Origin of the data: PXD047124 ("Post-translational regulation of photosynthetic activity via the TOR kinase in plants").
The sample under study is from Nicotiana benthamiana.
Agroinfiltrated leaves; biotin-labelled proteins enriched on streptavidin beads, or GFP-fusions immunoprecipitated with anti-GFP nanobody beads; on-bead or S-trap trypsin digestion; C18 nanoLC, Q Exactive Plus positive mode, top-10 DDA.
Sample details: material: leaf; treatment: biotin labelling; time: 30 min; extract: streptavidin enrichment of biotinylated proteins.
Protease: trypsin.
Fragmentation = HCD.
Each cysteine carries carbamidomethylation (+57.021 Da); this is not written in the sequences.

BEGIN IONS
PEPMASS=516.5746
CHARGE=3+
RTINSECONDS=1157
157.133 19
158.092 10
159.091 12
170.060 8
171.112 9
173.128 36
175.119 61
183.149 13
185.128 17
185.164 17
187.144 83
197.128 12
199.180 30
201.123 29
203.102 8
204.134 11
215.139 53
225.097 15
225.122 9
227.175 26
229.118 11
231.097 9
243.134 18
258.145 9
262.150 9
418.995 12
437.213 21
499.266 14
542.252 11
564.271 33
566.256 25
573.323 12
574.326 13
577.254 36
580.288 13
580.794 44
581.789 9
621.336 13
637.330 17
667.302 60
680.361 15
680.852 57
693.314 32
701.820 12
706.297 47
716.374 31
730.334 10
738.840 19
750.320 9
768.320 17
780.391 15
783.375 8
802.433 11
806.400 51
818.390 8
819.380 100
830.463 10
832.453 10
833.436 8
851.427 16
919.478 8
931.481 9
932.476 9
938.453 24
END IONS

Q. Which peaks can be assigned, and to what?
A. y1 +R (175.119) | y3 +FD (437.213) | y4 +E (566.256) | y5 +T (667.302) | y6 +I (780.391) | y7 +A (851.427) | y8 +S (938.453) | y10^2 +SH (581.789) | y13^2 +GQE (738.840) | b8 (768.320) | y1-17 (158.092) | y12-17^2 (701.820) | y13-17^2 (730.334) | b8-18 (750.320)

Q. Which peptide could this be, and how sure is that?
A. AGQESHSAITEFDR (confidence 99%)

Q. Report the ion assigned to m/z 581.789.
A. What appears at m/z 581.789 is y10^2, namely the last 10 residues (SHSAITEFDR), charge 2+.

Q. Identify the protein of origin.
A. 60S ribosomal protein L3-2 (LOC104231064, A0A1U7WQT2, Nicotiana sylvestris), residues 291 to 304 (not unique: other genes encoding it, 1).

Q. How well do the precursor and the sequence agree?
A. theoretical_mz=516.5743; error=+0.5 ppm.

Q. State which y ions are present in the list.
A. y1, y3, y4, y5, y6, y7, y8, y10 and y13.